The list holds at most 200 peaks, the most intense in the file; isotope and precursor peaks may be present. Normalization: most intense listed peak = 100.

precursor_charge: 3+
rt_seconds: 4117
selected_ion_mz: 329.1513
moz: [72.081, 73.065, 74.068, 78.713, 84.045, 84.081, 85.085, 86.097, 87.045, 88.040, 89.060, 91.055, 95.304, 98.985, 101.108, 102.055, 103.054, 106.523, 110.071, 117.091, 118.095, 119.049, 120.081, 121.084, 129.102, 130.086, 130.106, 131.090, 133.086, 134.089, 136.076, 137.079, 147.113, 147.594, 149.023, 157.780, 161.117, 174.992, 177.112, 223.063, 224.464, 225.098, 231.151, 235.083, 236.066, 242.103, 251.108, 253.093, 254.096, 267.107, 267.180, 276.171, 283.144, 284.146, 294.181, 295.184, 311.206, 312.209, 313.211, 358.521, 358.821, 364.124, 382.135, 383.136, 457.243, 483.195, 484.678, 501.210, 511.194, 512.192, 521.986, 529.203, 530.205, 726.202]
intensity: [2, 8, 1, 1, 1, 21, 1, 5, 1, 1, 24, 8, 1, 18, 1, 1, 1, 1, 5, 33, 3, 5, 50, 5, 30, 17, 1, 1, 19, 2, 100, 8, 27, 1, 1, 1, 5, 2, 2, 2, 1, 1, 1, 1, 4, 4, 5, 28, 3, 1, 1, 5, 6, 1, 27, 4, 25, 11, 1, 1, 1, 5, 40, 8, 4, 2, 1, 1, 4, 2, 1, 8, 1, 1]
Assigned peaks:
84.045	imm. E-H2O
84.081	imm. K-NH3
85.085	imm. K-NH3 M+1
88.040	a1+
101.108	imm. K
102.055	imm. E
110.071	imm. H
120.081	imm. F
121.084	imm. F M+1
129.102	y1-H2O+
130.086	y1-NH3+
130.106	y1-H2O+ M+1
131.090	y1-NH3+ M+1
136.076	imm. Y
137.079	imm. Y M+1
147.113	y1+
147.594	y2++
225.098	a2+
235.083	b2-H2O+
253.093	b2+
254.096	b2+ M+1
267.107	internal-HE
276.171	y2-H2O+
294.181	y2+
295.184	y2+ M+1
364.124	b3-H2O+
382.135	b3+
383.136	b3+ M+1
457.243	y3+
501.210	a4+
511.194	b4-H2O+
529.203	b4+
530.205	b4+ M+1
Interpretation: DHEFYFK (99%)
Modified residues: none
Chemical formula: C48H60N10O13
Calculated monoisotopic mass: 984.4341 Da
Error: -2.1 ppm
Matched intensity: 66%
Stretches of unproven order: D1-H2

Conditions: Sample conditions: organism: Helicobacter pylori. The enzyme used for digestion was trypsin.